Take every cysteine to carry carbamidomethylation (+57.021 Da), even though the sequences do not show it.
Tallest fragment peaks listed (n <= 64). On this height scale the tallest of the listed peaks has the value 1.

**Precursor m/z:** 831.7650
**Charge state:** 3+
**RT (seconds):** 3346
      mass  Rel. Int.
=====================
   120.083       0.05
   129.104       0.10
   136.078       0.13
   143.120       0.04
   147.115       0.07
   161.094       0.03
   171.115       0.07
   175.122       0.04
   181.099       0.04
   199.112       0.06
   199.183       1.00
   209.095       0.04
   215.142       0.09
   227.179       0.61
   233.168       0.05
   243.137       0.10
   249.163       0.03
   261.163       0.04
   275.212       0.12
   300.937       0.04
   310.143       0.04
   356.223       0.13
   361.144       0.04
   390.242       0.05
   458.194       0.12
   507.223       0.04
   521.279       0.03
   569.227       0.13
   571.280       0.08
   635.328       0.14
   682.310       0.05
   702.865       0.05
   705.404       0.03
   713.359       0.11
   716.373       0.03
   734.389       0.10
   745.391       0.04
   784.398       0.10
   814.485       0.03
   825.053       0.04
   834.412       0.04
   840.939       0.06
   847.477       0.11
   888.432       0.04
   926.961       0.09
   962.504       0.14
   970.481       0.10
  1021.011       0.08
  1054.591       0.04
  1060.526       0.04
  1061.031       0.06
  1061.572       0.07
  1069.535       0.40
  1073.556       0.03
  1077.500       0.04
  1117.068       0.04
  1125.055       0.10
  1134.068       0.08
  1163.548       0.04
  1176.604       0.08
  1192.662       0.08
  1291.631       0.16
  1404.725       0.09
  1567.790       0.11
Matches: {"LIEPTSGDIYLDDVDLVNMDKK": 0.99}
Modified residues: none; Chemical formula: C109H177N25O39S; Mass error: +15.0 ppm; Explained intensity: 81%; Bond coverage: 19 of 21; Neutral mass: 2492.273 Da
Annotation:
129.104	y1-H2O
136.078	imm. Y
147.115	y1
171.115	int. PT-CO
181.099	int. PT-H2O
199.112	int. PT
199.183	a2
215.142	int. IE-CO
227.179	b2
243.137	int. IE
275.212	y2
356.223	b3
390.242	y3
458.194	int. PTSGD
521.279	y4
571.280	int. PTSGDI
635.328	y5
702.865	y12++
713.359	y19+++
734.389	y6
784.398	y13++
840.939	y14++
847.477	y7
926.961	y16++
962.504	y8
970.481	y17++
1021.011	y18++
1060.526	y19-H2O++
1061.031	y19-NH3++
1061.572	y9
1069.535	y19++
1125.055	y20-H2O++
1134.068	y20++
1176.604	y10
1291.631	y11
1404.725	y12
1567.790	y13

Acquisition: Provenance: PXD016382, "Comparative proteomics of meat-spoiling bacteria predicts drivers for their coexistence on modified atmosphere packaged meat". Sample conditions: material: bacterial cells; medium: meat simulation medium; time: exponential growth phase. The enzyme used for digestion was trypsin. The instrument in this experiment was Q Exactive HF-X; ions were fragmented by HCD.